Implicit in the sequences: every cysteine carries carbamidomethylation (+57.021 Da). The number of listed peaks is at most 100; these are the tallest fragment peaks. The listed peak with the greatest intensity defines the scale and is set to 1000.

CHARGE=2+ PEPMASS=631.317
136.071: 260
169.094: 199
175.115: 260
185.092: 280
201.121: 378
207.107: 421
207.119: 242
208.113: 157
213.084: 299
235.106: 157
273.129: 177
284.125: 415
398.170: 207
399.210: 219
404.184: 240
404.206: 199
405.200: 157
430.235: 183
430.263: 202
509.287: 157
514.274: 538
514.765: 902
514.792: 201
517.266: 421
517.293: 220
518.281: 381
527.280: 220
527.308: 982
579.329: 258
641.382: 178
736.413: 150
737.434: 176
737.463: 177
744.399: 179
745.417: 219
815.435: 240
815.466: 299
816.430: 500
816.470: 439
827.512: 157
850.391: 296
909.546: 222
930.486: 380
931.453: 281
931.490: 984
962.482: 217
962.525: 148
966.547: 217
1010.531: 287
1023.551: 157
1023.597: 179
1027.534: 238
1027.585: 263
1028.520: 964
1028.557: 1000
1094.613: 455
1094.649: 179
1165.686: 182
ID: AYPDANLLNDR
P(correct): 0.90
Modified residues: none | Chemical formula: C54H84N16O19 | Monoisotopic mass: 1260.6099 Da | Share of listed intensity explained: 11% | Backbone bonds with an ion: 6 of 10 | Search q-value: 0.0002 | Organism: Homo sapiens | Measured neutral mass: 1260.619 Da
Fragment annotation: 175.115 [y1] | 235.106 [b2] | 399.210 [y7-H2O^2+] | 404.184 [y3] | 517.266 [y4] | 744.399 [y6] | 815.435 [y7] | 1027.534 [y9]

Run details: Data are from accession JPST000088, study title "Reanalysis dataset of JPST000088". organism=Homo sapiens. The peptides result from digestion with trypsin. Spectra from TripleTOF 5600.